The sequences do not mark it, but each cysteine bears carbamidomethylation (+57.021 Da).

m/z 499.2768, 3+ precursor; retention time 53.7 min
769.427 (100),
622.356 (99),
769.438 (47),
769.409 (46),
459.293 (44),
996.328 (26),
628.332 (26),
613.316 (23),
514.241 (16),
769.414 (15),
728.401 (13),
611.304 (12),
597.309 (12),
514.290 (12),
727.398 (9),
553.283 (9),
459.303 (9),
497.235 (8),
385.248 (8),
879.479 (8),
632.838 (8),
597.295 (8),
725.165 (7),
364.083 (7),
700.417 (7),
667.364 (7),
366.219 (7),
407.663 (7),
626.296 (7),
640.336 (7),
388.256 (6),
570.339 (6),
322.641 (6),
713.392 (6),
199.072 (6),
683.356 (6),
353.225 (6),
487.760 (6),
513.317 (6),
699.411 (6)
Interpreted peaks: 388.256 = y(3)+, 459.293 = y(4)+, 622.356 = y(5)+, 769.427 = y(6)+, 385.248 = b(4)+, 514.290 = b(5)+, 628.332 = b(6)+, 727.398 = b(7)+, 683.356 = y(12)-NH3++, 611.304 = b(6)-NH3+
Sequence: ISAIENVFYAIQK, very strong
Chemical formula: C70H110N16O20
Precursor error: +0.2 ppm
Matched intensity: 48%
Bond coverage: 7 of 12
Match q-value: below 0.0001
Order not shown by the fragments: I1-I4, I11-K13

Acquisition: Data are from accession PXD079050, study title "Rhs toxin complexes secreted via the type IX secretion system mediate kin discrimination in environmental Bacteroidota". The analysed material came from Chryseobacterium nematophagum. Sample conditions: material: culture supernatant (secreted proteins); genotype: wild type; time: overnight culture; extract: TCA precipitation. Cleaved with trypsin. Acquisition instrument: timsTOF HT.